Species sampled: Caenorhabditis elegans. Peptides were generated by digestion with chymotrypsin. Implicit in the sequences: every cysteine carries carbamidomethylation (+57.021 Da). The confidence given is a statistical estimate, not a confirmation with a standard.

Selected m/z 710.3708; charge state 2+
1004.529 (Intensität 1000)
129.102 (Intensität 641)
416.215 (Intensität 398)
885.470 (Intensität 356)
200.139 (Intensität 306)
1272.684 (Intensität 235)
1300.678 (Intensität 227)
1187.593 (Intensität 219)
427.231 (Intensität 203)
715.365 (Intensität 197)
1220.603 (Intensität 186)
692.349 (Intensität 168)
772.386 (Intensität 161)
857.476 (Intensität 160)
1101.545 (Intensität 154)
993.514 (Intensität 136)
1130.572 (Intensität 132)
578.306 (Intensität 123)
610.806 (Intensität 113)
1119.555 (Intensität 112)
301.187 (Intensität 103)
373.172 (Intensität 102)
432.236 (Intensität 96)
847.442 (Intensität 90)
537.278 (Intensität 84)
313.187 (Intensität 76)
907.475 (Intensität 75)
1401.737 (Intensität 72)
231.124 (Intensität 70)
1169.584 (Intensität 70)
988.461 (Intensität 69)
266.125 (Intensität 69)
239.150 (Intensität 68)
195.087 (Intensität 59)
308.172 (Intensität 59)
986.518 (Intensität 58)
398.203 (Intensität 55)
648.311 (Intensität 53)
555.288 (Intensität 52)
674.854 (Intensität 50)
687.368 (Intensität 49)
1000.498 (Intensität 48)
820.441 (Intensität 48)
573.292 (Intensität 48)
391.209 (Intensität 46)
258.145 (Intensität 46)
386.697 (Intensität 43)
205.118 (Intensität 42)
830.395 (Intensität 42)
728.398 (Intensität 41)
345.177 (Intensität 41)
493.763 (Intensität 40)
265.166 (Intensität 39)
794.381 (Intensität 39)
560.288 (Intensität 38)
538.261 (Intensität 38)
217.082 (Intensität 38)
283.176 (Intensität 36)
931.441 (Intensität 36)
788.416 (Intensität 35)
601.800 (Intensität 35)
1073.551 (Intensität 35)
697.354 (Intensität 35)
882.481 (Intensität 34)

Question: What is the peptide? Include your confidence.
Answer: AKTDPSKHQHGIT
Probability correct: 99%

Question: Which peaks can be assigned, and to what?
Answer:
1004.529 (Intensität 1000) y9+
129.102 (Intensität 641) ?
416.215 (Intensität 398) b4+
885.470 (Intensität 356) ?
200.139 (Intensität 306) b2+
1272.684 (Intensität 235) a12+
1300.678 (Intensität 227) b12+
1187.593 (Intensität 219) b11+
427.231 (Intensität 203) y4+
715.365 (Intensität 197) internal PSKHQH
1220.603 (Intensität 186) y11+
692.349 (Intensität 168) y6+
772.386 (Intensität 161) ?
857.476 (Intensität 160) ?
1101.545 (Intensität 154) y10-H2O+
993.514 (Intensität 136) b9+
1130.572 (Intensität 132) b10+
578.306 (Intensität 123) internal PSKHQ
610.806 (Intensität 113) y11++
1119.555 (Intensität 112) y10+
301.187 (Intensität 103) b3+
373.172 (Intensität 102) ?
432.236 (Intensität 96) ?
847.442 (Intensität 90) b8-H2O+
537.278 (Intensität 84) y5-H2O+
313.187 (Intensität 76) internal PSK
907.475 (Intensität 75) y8+
1401.737 (Intensität 72) ?
231.124 (Intensität 70) ?
1169.584 (Intensität 70) b11-H2O+
988.461 (Intensität 69) ?
266.125 (Intensität 69) internal HQ
239.150 (Intensität 68) ?
195.087 (Intensität 59) internal HG
308.172 (Intensität 59) internal HGI
986.518 (Intensität 58) y9-H2O+
398.203 (Intensität 55) b4-H2O+
648.311 (Intensität 53) ?
555.288 (Intensität 52) y5+
674.854 (Intensität 50) y12++
687.368 (Intensität 49) ?
1000.498 (Intensität 48) ?
820.441 (Intensität 48) y7+
573.292 (Intensität 48) ?
391.209 (Intensität 46) ?
258.145 (Intensität 46) ?
386.697 (Intensität 43) ?
205.118 (Intensität 42) ?
830.395 (Intensität 42) ?
728.398 (Intensität 41) b7+
345.177 (Intensität 41) internal KTD
493.763 (Intensität 40) y9-H2O++
265.166 (Intensität 39) ?
794.381 (Intensität 39) ?
560.288 (Intensität 38) ?
538.261 (Intensität 38) y5-NH3+
217.082 (Intensität 38) internal TD
283.176 (Intensität 36) b3-H2O+
931.441 (Intensität 36) ?
788.416 (Intensität 35) ?
601.800 (Intensität 35) y11-H2O++
1073.551 (Intensität 35) ?
697.354 (Intensität 35) ?
882.481 (Intensität 34) ?

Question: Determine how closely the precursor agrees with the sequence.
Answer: Theoretical m/z = 710.3706, thus error = +0.3 ppm.

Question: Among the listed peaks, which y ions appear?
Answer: y4, y5, y6, y7, y8, y9, y10, y11 and y12.

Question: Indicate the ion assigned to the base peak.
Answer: The m/z 1004.529 peak is y9+, meaning the last 9 residues (PSKHQHGIT), charge 1+.